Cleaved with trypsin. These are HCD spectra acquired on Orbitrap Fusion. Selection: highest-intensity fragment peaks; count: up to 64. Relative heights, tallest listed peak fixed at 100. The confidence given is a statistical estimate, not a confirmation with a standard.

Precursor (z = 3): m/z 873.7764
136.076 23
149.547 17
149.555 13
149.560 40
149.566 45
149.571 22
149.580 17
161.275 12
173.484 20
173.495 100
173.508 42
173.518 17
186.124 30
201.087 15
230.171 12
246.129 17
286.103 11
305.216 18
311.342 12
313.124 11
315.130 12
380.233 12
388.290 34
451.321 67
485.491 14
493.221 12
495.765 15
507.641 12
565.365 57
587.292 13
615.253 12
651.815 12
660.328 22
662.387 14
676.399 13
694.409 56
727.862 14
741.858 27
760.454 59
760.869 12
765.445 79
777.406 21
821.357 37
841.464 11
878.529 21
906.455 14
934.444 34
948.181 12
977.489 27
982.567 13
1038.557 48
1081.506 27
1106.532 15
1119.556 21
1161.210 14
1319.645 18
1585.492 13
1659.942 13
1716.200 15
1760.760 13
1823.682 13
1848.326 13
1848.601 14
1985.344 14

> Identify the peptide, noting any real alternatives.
{"NVDK[TMTpro]NDEAEYVC[Carbamidomethyl]IAENK[TMTpro]": 0.99}

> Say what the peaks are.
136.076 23 Y immonium
149.547 17 ?
149.555 13 ?
149.560 40 ?
149.566 45 ?
149.571 22 ?
149.580 17 ?
161.275 12 ?
173.484 20 ?
173.495 100 ?
173.508 42 ?
173.518 17 ?
186.124 30 a2
201.087 15 ?
230.171 12 ?
246.129 17 ?
286.103 11 ?
305.216 18 tag ion
311.342 12 ?
313.124 11 ?
315.130 12 int(AEN)
380.233 12 ?
388.290 34 ?
451.321 67 y1
485.491 14 ?
493.221 12 ?
495.765 15 b6++
507.641 12 ?
565.365 57 y2
587.292 13 b8-NH3++
615.253 12 ?
651.815 12 b9-NH3++
660.328 22 b9++
662.387 14 ?
676.399 13 y3-H2O
694.409 56 y3
727.862 14 ?
741.858 27 b10++
760.454 59 ?
760.869 12 ?
765.445 79 y4
777.406 21 int(DK[TMTpro]ND)
821.357 37 ?
841.464 11 ?
878.529 21 y5
906.455 14 ?
934.444 34 ?
948.181 12 ?
977.489 27 ?
982.567 13 ?
1038.557 48 y6
1081.506 27 ?
1106.532 15 ?
1119.556 21 b7
1161.210 14 ?
1319.645 18 b9
1585.492 13 ?
1659.942 13 ?
1716.200 15 ?
1760.760 13 ?
1823.682 13 ?
1848.326 13 ?
1848.601 14 ?
1985.344 14 ?

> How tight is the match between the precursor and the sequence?
The m/z should be 873.7787 in theory, so the error is -2.7 ppm.

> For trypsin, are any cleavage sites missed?
1, C-terminal to K4.

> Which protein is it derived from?
Neural cell adhesion molecule 1 (Ncam1, P13595), residues 277 to 293.

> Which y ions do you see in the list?
y1, y2, y3, y4, y5 and y6.